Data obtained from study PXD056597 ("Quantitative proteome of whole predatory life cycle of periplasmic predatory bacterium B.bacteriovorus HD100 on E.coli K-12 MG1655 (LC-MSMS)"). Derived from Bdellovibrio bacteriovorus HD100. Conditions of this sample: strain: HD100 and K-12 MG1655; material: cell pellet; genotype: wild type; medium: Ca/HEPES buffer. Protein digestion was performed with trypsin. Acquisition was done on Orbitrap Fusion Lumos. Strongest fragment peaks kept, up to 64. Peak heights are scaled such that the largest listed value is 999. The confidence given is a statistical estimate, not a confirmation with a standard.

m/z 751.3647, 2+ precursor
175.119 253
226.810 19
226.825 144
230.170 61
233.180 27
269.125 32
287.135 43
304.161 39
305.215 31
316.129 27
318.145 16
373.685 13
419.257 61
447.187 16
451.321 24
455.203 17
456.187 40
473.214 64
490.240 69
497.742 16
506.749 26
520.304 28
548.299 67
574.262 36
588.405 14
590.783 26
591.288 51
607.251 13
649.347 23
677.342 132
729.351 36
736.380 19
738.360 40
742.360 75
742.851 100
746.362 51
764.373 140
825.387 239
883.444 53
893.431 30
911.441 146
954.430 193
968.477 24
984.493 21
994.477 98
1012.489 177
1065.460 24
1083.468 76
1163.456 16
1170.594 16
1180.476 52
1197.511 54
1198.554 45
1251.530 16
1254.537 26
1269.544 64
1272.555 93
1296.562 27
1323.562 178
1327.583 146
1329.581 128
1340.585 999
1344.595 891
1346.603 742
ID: [TMTpro]-NEESFTWER
Confidence in the match: almost certain
Chemical formula: C60[13C]7H97N15[15N]2O22; Monoisotopic mass: 1500.7170 Da; Share of listed intensity explained: 37%; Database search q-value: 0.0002; Residues the ladder does not order: none
Explained peaks:
* 175.119 = y1
* 825.387 = y6
* 954.430 = y7
* 1012.489 = b6
* 911.441 = b5
* 764.373 = b4
* 677.342 = b3
* 742.851 = prec-17^2
* 994.477 = b6-18
* 1083.468 = y8
* 742.360 = prec-18^2
* 490.240 = y3
* 548.299 = b2
* 473.214 = y3-17
* 419.257 = b1
* 883.444 = a5
* 591.288 = y4
* 746.362 = b4-18
* 287.135 = y2-17
* 738.360 = y5
* 304.161 = y2
* 574.262 = y4-17
* 305.215 = intact tag
* 893.431 = b5-18
* 520.304 = a2
* 1065.460 = y8-18
* 649.347 = a3
* 984.493 = a6
* 736.380 = a4